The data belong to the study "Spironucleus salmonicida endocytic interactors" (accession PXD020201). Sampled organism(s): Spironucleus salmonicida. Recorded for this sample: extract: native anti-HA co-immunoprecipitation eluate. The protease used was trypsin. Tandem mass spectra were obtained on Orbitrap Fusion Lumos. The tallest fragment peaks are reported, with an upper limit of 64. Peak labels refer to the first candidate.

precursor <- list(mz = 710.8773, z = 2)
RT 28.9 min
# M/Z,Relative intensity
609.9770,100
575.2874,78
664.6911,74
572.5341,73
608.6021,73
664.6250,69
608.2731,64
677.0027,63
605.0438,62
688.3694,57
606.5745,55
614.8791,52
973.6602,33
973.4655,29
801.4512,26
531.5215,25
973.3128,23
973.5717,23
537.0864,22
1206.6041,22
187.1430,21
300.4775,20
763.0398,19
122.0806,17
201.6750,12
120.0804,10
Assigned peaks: 575.2874 y6, 688.3694 y7, 801.4512 y8, 1206.6041 y11, 187.1430 a2, 120.0804 immonium F
Suggested sequence: TIEEFIIGQGASR, probability 90%
Chemical formula: C62H101N17O21
Mass error: +3.0 ppm
Explained intensity: 19%
From protein: glutamate--tRNA ligase (SS50377_11077, V6LYG6)
Taxon: Spironucleus salmonicida
Order taken from the database: T1-I2, E3-F5, G8-R13